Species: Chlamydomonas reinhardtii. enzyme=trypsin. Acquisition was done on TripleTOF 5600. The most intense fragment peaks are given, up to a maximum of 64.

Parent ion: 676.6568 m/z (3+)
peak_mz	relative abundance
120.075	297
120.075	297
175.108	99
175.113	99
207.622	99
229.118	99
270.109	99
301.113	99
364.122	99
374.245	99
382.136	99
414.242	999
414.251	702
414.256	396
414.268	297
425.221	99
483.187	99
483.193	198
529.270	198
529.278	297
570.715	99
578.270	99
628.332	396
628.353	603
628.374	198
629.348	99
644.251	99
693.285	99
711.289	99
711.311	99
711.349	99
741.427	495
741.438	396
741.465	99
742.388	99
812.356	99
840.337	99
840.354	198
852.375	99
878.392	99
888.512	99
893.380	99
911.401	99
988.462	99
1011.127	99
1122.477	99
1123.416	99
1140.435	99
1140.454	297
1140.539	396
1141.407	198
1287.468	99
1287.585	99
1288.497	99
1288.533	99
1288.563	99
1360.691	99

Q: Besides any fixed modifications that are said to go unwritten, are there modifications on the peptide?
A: No modifications to list.

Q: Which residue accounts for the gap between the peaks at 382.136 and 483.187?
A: The interval measures 101.051 and matches threonine (T), residue mass 101.048.

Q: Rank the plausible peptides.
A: DEHTLDEANDFIVDPAAR (confident, 99%)

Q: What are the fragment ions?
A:
m/z 414.242: y4
m/z 741.427: y7
m/z 628.332: y6
m/z 529.270: y5
m/z 207.622: y4++
m/z 301.113: int AND
m/z 364.122: b3-H2O
m/z 382.136: b3
m/z 483.187: b4
m/z 570.715: b10++
m/z 644.251: b11++
m/z 693.285: b6-H2O
m/z 711.289: b6
m/z 840.337: b7
m/z 893.380: b8-H2O
m/z 1123.416: b10-NH3
m/z 1140.435: b10

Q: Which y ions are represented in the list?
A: y4, y5, y6 and y7.

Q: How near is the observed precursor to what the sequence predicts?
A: Compared with the calculated m/z (676.6483), the error amounts to +12.5 ppm.

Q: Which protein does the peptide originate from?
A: Lipoxygenase (CHLRE_12g512300v5, A0A2K3D2I6), residues 1014 to 1031.